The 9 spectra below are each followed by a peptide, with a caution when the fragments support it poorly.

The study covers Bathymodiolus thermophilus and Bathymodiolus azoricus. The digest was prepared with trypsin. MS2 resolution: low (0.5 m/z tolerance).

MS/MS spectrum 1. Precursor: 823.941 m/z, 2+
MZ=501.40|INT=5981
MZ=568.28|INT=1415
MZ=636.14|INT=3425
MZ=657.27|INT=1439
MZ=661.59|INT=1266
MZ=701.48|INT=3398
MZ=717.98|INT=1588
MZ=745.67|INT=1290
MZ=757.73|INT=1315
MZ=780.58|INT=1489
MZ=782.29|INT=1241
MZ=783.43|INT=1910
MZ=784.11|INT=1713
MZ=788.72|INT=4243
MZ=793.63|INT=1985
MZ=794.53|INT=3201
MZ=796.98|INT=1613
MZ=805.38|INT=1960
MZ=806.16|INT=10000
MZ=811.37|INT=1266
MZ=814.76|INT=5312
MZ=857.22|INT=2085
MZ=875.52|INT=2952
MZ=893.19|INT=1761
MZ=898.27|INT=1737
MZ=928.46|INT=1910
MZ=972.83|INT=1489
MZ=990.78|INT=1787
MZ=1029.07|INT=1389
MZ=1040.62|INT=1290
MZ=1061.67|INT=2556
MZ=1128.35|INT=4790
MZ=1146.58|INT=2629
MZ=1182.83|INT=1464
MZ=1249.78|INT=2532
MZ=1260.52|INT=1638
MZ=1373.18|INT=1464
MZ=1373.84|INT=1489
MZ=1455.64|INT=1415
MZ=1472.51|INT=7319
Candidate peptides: no peptide assigned

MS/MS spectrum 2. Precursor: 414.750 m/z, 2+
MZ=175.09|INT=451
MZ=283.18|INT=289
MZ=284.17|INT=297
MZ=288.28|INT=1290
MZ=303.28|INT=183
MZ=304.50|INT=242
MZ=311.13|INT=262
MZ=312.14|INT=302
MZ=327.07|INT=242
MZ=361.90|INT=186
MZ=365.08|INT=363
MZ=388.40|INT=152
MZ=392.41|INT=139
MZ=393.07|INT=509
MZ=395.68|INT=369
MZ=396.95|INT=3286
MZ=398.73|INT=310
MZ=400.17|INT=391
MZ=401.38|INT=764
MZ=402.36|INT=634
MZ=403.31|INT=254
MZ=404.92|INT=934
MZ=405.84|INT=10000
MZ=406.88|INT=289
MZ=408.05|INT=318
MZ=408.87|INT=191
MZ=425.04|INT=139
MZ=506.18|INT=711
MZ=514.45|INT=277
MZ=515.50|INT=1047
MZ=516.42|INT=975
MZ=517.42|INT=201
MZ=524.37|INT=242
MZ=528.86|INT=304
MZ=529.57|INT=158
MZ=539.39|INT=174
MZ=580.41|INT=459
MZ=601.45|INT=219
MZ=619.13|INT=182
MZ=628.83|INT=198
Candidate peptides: unassigned

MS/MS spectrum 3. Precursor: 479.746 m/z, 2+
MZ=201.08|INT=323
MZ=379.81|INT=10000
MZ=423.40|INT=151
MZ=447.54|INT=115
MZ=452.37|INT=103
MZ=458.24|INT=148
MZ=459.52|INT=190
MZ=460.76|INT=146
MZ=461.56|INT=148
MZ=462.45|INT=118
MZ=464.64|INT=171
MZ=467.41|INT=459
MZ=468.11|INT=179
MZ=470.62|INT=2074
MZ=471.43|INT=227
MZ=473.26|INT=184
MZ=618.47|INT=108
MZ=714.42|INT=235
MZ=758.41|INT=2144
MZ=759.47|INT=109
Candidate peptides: no peptide assigned

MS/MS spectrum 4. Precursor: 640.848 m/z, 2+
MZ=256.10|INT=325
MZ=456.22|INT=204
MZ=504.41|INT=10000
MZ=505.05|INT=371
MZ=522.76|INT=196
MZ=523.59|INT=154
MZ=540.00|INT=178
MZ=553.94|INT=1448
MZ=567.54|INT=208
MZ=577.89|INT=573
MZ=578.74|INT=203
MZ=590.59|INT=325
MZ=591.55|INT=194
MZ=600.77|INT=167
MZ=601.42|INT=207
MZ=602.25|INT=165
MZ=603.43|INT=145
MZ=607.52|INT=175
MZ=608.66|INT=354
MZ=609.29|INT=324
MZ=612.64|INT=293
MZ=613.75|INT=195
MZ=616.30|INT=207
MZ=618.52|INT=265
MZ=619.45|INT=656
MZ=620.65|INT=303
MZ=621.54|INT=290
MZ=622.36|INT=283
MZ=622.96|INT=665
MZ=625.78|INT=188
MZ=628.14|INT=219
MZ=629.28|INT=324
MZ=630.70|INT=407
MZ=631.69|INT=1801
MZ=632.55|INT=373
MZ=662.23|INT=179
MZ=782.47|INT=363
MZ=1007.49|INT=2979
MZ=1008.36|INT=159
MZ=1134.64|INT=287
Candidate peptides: no confident match

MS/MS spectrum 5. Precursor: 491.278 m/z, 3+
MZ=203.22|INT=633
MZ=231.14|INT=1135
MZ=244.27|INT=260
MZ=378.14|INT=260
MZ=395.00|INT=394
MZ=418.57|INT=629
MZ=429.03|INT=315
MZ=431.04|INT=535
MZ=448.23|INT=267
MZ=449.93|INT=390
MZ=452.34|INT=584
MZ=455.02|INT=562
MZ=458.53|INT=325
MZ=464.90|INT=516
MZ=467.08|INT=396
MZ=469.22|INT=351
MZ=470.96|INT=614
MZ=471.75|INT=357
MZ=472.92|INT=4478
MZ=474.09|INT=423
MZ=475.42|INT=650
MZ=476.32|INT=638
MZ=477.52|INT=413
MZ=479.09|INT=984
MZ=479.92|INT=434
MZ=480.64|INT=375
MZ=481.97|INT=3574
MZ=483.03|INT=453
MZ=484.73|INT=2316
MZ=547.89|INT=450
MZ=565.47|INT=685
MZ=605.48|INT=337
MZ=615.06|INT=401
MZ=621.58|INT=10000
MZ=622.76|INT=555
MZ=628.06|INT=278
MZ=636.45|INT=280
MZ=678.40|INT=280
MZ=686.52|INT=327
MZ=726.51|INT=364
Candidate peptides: none found

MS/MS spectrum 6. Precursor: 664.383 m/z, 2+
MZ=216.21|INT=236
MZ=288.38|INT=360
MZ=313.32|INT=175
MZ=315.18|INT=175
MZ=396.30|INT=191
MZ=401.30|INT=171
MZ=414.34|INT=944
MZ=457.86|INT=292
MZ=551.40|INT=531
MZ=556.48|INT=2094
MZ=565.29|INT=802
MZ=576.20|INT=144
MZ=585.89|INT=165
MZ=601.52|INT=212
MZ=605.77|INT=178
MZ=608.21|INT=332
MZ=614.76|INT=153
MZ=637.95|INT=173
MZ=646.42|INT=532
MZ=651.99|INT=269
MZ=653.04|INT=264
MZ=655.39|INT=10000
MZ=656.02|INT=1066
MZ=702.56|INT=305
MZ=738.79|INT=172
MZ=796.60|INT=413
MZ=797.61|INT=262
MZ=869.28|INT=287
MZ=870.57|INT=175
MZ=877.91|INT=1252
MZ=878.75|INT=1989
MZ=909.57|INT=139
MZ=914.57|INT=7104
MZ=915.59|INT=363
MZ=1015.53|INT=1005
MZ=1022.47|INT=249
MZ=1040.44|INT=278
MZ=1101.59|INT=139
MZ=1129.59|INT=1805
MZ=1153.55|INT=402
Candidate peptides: no reliable match

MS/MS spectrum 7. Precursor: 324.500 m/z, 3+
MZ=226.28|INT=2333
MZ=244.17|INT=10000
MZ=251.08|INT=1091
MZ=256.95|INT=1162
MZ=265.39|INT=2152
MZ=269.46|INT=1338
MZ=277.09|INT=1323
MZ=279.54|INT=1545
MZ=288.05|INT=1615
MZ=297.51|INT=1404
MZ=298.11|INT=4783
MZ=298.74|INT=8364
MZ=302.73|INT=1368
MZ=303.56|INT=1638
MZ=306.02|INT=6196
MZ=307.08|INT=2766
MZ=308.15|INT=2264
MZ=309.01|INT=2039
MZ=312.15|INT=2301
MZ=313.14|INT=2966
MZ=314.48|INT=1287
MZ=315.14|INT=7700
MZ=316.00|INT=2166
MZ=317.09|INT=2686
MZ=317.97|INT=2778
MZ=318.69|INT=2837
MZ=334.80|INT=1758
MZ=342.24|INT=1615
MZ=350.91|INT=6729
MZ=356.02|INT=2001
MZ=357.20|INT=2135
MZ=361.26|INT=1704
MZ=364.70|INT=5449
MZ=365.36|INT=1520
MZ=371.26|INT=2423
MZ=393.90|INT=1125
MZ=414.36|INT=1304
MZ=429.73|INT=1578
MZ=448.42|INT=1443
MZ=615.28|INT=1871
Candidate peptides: unassigned

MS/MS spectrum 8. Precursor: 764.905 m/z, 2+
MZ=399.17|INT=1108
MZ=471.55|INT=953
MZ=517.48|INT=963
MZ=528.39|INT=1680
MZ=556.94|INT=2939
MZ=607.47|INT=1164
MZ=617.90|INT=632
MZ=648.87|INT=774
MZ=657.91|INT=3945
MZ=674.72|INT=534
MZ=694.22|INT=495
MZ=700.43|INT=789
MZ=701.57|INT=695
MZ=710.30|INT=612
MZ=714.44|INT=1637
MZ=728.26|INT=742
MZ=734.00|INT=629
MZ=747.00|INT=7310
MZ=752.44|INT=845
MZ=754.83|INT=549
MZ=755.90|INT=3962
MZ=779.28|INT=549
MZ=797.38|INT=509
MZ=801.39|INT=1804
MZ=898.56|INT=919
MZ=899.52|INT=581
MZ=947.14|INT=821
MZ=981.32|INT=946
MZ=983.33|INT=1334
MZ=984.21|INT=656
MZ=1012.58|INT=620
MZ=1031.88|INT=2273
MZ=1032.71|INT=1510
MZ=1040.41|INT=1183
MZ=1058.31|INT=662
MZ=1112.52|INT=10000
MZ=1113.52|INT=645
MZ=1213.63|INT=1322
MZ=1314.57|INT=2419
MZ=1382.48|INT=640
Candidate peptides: unknown

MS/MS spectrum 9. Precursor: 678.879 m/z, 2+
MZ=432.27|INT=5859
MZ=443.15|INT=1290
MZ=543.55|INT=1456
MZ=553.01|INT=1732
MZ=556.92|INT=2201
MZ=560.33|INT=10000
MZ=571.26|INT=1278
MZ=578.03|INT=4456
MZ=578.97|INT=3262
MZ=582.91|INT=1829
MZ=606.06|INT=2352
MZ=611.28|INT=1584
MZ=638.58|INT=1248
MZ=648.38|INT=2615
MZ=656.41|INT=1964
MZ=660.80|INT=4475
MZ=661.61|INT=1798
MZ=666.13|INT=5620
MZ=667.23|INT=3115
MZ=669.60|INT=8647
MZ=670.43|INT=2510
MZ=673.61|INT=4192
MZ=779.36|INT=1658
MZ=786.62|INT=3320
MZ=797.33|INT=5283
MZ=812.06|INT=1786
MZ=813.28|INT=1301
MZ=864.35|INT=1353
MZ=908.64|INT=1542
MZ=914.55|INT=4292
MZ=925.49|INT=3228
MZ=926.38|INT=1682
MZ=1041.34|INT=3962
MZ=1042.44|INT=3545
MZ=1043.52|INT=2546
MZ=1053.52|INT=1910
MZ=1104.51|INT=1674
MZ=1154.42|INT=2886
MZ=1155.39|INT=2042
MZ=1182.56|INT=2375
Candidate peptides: no reliable match